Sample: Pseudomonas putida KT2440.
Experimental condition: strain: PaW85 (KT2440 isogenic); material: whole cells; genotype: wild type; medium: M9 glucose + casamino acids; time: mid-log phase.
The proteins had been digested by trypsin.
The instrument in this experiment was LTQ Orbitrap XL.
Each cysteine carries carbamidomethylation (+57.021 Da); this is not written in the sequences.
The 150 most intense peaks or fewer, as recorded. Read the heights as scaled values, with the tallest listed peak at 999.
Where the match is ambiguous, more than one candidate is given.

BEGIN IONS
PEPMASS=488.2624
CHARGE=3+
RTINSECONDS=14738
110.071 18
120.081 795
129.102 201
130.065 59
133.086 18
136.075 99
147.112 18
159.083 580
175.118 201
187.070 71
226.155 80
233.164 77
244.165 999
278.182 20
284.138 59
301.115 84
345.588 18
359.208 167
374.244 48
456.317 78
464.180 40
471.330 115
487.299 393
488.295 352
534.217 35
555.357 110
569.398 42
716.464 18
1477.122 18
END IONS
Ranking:
- DANYPWFILVPK (high)
Explained intensity: 55%
Protein match: HIT domain-containing protein (PP_1207, Q88NK0)
Location: 28-39
Organism: Pseudomonas putida
Measured neutral mass: 1461.765 Da
Order taken from the database: D1-A2, P5-W6, L9-V10
Assigned peaks: 147.112 is y1; 244.165 is y2; 456.317 is y4; 569.398 is y5; 716.464 is y6; 187.070 is b2; 301.115 is b3; 464.180 is b4; 129.102 is y1-H2O; 226.155 is y2-H2O; 284.138 is internal PW; 374.244 is internal FIL; 120.081 is imm. F; 136.075 is imm. Y